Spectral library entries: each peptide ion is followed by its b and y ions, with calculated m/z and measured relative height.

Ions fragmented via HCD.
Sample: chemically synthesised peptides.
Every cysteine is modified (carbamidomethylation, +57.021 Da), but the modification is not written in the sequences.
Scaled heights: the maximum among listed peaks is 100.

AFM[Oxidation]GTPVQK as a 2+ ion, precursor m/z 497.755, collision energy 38
471.293(100) [y4]
147.113(43) [y1]
629.362(43) [y6]
275.171(40) [y2]
219.113(31) [b2]
776.397(23) [y7]
572.340(8) [y5]
374.240(7) [y3]
236.150(3) [y4 2+]

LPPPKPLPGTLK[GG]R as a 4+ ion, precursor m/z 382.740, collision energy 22
439.938(100) [y11 3+]
472.289(45) [y12 3+]
393.235(40) [y6 2+]
211.144(23) [b2]
533.345(13) [b5]
610.877(13) [y10 2+]
315.702(12) [b6 2+]
417.257(12) [y2]
631.389(11) [y4]
688.410(10) [y5]
785.463(9) [y6]
659.404(8) [y11 2+]
316.198(7) [y4 2+]
530.341(7) [y3]
267.176(5) [b5 2+]
630.397(4) [b6]
175.119(3) [y1]
372.244(3) [b7 2+]
407.587(3) [y10 3+]
498.303(3) [y8 2+]
499.805(3) [b10 2+]
995.600(3) [y8]
262.492(2) [y6 3+]
265.674(2) [y3 2+]
332.538(2) [y8 3+]
449.281(2) [b9 2+]
308.197(1) [b3]
344.709(1) [y5 2+]
449.777(1) [y7 2+]
562.351(1) [y9 2+]
743.481(1) [b7]

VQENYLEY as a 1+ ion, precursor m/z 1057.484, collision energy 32
228.134(100) [b2]
634.283(82) [b5]
357.177(51) [b3]
471.220(36) [b4]
747.367(13) [b6]
876.410(5) [b7]
311.124(4) [y2]
424.208(4) [y3]
182.081(3) [y1]

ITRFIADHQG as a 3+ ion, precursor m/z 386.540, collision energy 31
522.765(100) [y9 2+]
341.157(68) [y3]
518.309(59) [b4]
204.098(58) [y2]
371.240(57) [b3]
527.221(52) [y5]
817.457(24) [b7]
456.184(13) [y4]
472.241(11) [y8 2+]
787.373(10) [y7]

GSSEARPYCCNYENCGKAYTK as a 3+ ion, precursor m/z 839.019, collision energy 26
941.451(100) [y8]
588.274(80) [b6]
1070.494(80) [y9]
248.160(60) [y2]
723.282(60) [b12 2+]
1134.449(60) [b19 2+]
147.113(40) [y1]
411.224(40) [y3]
471.229(40) [y8 2+]
482.261(40) [y4]
667.377(40) [y6]
827.408(40) [y7]
848.390(40) [b8]
964.392(40) [y15 2+]
1052.917(40) [b18 2+]
1077.961(40) [y17 2+]
1185.999(40) [y19 2+]
1233.557(40) [y10]
1282.494(40) [b11]
617.282(20) [y10 2+]
641.751(20) [b11 2+]
787.804(20) [b13 2+]
1008.420(20) [b9]

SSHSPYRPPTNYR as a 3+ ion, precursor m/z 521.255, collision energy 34
625.817(100) [y10 2+]
582.301(91) [y9 2+]
747.378(16) [y6]
694.347(14) [y11 2+]
312.130(11) [b3]
399.162(7) [b4]
175.119(5) [y1]
374.193(4) [y6 2+]
533.775(3) [y8 2+]
650.326(3) [y5]
175.071(2) [b2]
338.182(2) [y2]
408.193(2) [b7 2+]
452.243(2) [y7 2+]
505.246(1) [b9 2+]